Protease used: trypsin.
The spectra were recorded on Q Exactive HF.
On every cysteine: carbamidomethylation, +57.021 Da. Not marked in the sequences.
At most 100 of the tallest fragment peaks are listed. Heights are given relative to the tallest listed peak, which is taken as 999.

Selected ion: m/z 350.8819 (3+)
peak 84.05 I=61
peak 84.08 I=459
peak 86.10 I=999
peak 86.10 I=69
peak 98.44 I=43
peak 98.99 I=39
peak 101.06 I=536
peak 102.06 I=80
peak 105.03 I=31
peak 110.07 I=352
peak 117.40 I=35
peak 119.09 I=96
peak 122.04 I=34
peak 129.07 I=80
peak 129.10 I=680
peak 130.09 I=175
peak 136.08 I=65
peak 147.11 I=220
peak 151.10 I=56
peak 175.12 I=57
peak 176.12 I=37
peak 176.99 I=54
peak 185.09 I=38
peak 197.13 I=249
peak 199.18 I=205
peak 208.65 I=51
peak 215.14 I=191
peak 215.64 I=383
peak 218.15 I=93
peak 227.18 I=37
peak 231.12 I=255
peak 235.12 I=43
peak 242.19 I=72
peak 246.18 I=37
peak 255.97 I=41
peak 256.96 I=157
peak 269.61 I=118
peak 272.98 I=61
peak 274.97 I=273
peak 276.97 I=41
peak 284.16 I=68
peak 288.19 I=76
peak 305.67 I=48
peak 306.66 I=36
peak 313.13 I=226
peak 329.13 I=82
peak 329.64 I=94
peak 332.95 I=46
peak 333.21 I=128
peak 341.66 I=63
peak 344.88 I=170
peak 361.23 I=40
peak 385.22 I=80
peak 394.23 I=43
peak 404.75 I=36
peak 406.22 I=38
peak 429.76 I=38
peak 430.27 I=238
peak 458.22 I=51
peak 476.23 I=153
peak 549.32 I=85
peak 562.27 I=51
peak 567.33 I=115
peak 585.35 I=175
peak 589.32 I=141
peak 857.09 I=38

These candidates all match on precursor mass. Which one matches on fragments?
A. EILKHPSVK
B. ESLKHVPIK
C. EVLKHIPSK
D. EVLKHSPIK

Answer A: EILKHPSVK. How many b and y ions match? 8 for A, 1 for B, 1 for C and 1 for D.

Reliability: 99%
Fragment assignments:
- 86.10: immonium L/I
- 129.10: y1-18
- 84.08: immonium K-17
- 215.64: y4(2+)
- 110.07: immonium H
- 430.27: y4
- 147.11: y1
- 215.14: a2
- 130.09: y1-17
- 344.88: p-18(3+)
- 333.21: y3
- 567.33: y5
- 549.32: y5-18
- 102.06: a1
- 284.16: y5(2+)
- 84.05: immonium E-18
- 394.23: b7-18(2+)
- 246.18: y2
- 404.75: y7(2+)